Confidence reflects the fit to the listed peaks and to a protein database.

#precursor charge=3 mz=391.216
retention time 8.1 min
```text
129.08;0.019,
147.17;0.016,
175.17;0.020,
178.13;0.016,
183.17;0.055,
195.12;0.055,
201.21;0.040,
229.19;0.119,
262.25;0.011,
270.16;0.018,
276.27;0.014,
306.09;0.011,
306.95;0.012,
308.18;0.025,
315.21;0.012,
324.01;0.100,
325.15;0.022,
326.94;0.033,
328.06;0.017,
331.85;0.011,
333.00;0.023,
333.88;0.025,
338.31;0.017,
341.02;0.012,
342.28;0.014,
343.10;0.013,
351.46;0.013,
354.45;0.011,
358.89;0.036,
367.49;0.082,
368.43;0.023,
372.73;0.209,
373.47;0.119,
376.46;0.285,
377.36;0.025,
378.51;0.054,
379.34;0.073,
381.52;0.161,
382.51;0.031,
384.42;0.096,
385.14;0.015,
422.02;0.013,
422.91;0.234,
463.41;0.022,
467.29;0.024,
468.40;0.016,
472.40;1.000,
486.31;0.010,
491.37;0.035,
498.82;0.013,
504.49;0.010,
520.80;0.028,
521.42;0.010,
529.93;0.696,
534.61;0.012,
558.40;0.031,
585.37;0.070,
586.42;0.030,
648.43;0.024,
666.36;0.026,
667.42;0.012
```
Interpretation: IDVSAKGDAPAK
Assignment confidence: 90%
Competing matches: LDRNSSARPR [5%]
The fragments do not clearly separate these candidates.
Elemental formula: C50H86N14O18; Matched intensity: 50%; Bond coverage: 5 of 11; Observed mass: 1170.626 Da; Stretches of unproven order: A5-K6, G7-K12
What each peak is, assuming the first: 472.40 y10²⁺; 529.93 y11²⁺; 422.91 y9²⁺; 229.19 b2; 379.34 y8²⁺; 558.40 y6

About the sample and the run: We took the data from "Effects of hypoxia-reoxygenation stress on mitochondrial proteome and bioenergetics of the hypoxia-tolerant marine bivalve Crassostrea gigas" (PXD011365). Derived from Magallana gigas. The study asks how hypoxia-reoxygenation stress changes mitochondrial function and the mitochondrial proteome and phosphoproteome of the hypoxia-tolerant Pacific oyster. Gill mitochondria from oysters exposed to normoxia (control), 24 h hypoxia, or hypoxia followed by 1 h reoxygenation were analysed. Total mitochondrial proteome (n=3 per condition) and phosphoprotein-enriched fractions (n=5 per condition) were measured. Sample details: material: gill mitochondria. Protein cleavage by trypsin. MS2 fragmentation method: CID. Fragment m/z values are accurate only to about 0.5.